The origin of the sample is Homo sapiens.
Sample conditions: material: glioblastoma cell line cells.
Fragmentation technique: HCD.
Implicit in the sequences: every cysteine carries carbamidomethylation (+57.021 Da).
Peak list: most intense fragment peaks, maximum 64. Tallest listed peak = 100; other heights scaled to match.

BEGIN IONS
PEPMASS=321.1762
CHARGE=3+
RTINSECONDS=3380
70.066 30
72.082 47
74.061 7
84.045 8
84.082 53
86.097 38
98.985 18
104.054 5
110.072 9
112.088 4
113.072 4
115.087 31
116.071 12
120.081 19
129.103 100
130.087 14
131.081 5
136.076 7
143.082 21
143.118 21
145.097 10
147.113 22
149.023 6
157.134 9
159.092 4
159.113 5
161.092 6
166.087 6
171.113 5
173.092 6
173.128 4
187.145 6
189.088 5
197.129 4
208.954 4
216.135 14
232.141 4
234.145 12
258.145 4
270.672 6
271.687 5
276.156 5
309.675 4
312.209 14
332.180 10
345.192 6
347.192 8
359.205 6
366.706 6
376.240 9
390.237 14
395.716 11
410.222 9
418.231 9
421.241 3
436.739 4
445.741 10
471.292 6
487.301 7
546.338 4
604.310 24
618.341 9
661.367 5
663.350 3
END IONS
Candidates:
- AASKWAAEK, 99%
Modifications: none; Theoretical neutral mass: 960.5029 Da; Error: +4.0 ppm; From protein: Periphilin-1 (PPHLN1, Q8NEY8); Location: 232-240; Order taken from the database: none
Labelled peaks: 74.061 [y1^2], 84.045 [imm(E-H2O)], 84.082 [imm(K-NH3)], 115.087 [a2], 129.103 [y1-H2O], 130.087 [y1-NH3], 143.082 [b2], 147.113 [y1], 159.092 [imm(W)], 258.145 [y2-H2O], 276.156 [y2], 347.192 [y3], 366.706 [y6^2], 410.222 [y7^2], 418.231 [y4], 436.739 [y8-H2O^2], 445.741 [y8^2], 604.310 [y5]